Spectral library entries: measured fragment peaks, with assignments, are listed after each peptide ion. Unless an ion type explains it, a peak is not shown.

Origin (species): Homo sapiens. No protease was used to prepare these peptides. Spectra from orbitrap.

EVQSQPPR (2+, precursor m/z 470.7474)
x: 70.066 | I: 52 | label: imm P
x: 72.081 | I: 10 | label: imm V
x: 84.045 | I: 12 | label: imm E-H2O
x: 101.071 | I: 47 | label: imm Q
x: 175.119 | I: 27 | label: y1
x: 201.124 | I: 54 | label: a2
x: 211.108 | I: 21 | label: b2-H2O
x: 229.118 | I: 7 | label: b2
x: 272.171 | I: 10 | label: y2
x: 339.166 | I: 32 | label: b3-H2O
x: 351.215 | I: 5 | label: y3-H2O
x: 352.199 | I: 9 | label: y3-NH3
x: 369.225 | I: 100 | label: y3
x: 426.203 | I: 5 | label: b4-H2O
x: 497.285 | I: 15 | label: y4
x: 584.315 | I: 74 | label: y5
x: 694.358 | I: 33 | label: y6-H2O
x: 695.345 | I: 14 | label: y6-NH3
x: 712.378 | I: 55 | label: y6
Estimated confidence: 0.99